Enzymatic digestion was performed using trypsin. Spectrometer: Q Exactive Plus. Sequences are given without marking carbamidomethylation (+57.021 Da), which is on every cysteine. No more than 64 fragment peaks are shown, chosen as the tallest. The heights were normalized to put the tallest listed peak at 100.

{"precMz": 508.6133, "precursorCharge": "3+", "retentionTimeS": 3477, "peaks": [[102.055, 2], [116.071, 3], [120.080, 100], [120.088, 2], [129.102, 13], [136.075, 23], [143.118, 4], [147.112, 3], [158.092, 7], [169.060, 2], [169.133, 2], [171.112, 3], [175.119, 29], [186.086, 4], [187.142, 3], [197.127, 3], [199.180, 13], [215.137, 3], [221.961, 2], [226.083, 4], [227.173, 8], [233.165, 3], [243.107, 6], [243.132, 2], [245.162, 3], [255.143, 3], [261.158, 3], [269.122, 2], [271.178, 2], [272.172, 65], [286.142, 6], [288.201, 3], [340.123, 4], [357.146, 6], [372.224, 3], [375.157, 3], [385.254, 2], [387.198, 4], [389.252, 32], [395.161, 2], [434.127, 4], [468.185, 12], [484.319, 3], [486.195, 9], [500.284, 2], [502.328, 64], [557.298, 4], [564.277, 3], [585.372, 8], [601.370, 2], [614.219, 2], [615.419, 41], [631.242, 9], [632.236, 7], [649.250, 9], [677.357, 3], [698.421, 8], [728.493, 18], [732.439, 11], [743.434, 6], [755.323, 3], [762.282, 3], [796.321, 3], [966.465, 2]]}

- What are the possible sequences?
  ENNQYFLILTLR (near certain, 99%)

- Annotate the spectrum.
  120.080  F immonium
502.328  y4
615.419  y5
389.252  y3
175.119  y1
136.075  Y immonium
728.493  y6
199.180  int LI-28
468.185  b4-18
649.250  b5
631.242  b5-18
486.195  b4
227.173  int LI
632.236  b5-17
158.092  y1-17
357.146  int NNQ
243.107  int NQ
340.123  b3-18
226.083  b2-18
261.158  int FL
288.201  y2
215.137  int LT
484.319  y4-18
233.165  int FL-28
796.321  b6
372.224  y3-17
187.142  int LT-28
197.127  int LT-18
271.178  y2-17
102.055  a1